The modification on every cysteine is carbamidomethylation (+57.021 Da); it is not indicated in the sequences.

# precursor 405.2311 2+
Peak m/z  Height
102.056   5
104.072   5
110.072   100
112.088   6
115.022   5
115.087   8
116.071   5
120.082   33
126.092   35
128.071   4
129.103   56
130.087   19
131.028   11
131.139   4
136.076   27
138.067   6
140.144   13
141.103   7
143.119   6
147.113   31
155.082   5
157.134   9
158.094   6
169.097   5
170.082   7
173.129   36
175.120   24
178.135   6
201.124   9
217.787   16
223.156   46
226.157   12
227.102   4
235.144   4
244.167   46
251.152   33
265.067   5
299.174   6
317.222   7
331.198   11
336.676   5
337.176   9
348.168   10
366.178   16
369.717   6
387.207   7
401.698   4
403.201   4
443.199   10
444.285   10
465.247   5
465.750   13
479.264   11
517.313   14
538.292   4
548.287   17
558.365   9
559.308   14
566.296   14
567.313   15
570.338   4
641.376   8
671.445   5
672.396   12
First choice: HIDISPK
Assignment confidence: 99%
Alternative assignments: none
PTMs: none
Molecular formula: C36H60N10O11
Calculated monoisotopic mass: 808.4443 Da
Error: +4.1 ppm
Matched intensity: 55%
Neutral mass: 808.448 Da
Residues the ladder does not order: none
Fragment matches: y1 147.113 | y2 244.167 | y3 331.198 | y4 444.285 | y5 559.308 | y6 672.396 | b2 251.152 | b3 366.178 | b4 479.264 | b5 566.296 | y1-H2O 129.103 | y1-NH3 130.087 | y2-H2O 226.157 | b3-H2O 348.168 | b5-H2O 548.287 | a2 223.156 | int IS-CO 173.129 | int IS 201.124 | immonium H 110.072

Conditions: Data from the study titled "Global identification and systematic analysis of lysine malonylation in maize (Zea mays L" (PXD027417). The sample originates from Zea mays. Urea extraction of leaf protein, TCA precipitation, trypsin digestion, high-pH reversed-phase fractionation, anti-malonyllysine antibody enrichment; EASY-nLC 1000 nanoLC with Q Exactive Plus, data-dependent MS/MS. Sample conditions: strain: Qingnong-11; material: young leaves; time: four-leaf stage; setting: greenhouse, 25 °C; extract: anti-malonyllysine antibody enrichment of tryptic peptides. Protein digestion was performed with trypsin. The instrument was Q Exactive Plus, and the fragmentation method was HCD.